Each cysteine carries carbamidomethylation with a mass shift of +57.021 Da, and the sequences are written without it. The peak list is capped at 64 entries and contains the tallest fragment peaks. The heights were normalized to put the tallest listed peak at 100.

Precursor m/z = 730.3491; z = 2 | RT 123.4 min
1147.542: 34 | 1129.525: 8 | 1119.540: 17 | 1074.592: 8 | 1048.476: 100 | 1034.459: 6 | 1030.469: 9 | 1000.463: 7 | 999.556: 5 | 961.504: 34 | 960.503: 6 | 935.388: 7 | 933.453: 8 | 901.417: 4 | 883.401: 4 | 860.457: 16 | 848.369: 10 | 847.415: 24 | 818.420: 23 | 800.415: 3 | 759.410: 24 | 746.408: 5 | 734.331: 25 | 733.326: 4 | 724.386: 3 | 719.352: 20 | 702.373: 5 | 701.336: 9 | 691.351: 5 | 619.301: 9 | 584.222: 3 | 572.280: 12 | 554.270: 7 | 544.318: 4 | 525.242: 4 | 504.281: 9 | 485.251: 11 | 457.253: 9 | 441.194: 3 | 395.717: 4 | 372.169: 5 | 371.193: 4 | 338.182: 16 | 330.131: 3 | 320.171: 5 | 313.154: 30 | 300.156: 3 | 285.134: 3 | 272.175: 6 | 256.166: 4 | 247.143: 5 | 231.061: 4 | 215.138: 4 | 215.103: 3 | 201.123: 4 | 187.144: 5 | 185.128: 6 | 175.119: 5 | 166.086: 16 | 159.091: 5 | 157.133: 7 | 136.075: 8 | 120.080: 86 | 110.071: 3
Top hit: LSHFSFVDDVFF [near certain]
Modifications: none | Calculated monoisotopic mass: 1458.6820 Da | Explained intensity: 61% | Backbone bonds with an ion: 10 of 11 | Measured neutral mass: 1458.684 Da
Fragment matches:
1147.542: 34 = b10 | 1129.525: 8 = b10-H2O | 1119.540: 17 = a10 | 1074.592: 8 = n/a | 1048.476: 100 = b9 | 1034.459: 6 = n/a | 1030.469: 9 = b9-H2O | 1000.463: 7 = n/a | 999.556: 5 = n/a | 961.504: 34 = n/a | 960.503: 6 = n/a | 935.388: 7 = n/a | 933.453: 8 = b8 | 901.417: 4 = n/a | 883.401: 4 = n/a | 860.457: 16 = n/a | 848.369: 10 = n/a | 847.415: 24 = n/a | 818.420: 23 = b7 | 800.415: 3 = b7-H2O | 759.410: 24 = n/a | 746.408: 5 = n/a | 734.331: 25 = n/a | 733.326: 4 = n/a | 724.386: 3 = n/a | 719.352: 20 = b6 | 702.373: 5 = n/a | 701.336: 9 = b6-H2O | 691.351: 5 = a6 | 619.301: 9 = n/a | 584.222: 3 = n/a | 572.280: 12 = b5 | 554.270: 7 = b5-H2O | 544.318: 4 = n/a | 525.242: 4 = n/a | 504.281: 9 = n/a | 485.251: 11 = b4 | 457.253: 9 = a4 | 441.194: 3 = n/a | 395.717: 4 = n/a | 372.169: 5 = SHF internal | 371.193: 4 = n/a | 338.182: 16 = b3 | 330.131: 3 = VDD internal | 320.171: 5 = b3-H2O | 313.154: 30 = y2 | 300.156: 3 = n/a | 285.134: 3 = HF internal | 272.175: 6 = n/a | 256.166: 4 = n/a | 247.143: 5 = FV internal | 231.061: 4 = DD internal | 215.138: 4 = n/a | 215.103: 3 = VD internal | 201.123: 4 = b2 | 187.144: 5 = n/a | 185.128: 6 = n/a | 175.119: 5 = n/a | 166.086: 16 = y1 | 159.091: 5 = n/a | 157.133: 7 = n/a | 136.075: 8 = n/a | 120.080: 86 = immonium F | 110.071: 3 = immonium H

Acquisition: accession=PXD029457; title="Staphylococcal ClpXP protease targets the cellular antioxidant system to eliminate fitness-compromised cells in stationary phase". Organism: Staphylococcus aureus. 100 µg protein reduced (DTT), alkylated (iodoacetamide), trypsin digested, C18 cleaned; 500 ng on 50 cm PepMap C18 nanoLC, 155 min gradient; Orbitrap Fusion Lumos DDA, HCD, MS1 120k, MS2 30k. Peptides were generated by digestion with trypsin. The instrument in this experiment was Orbitrap Fusion Lumos.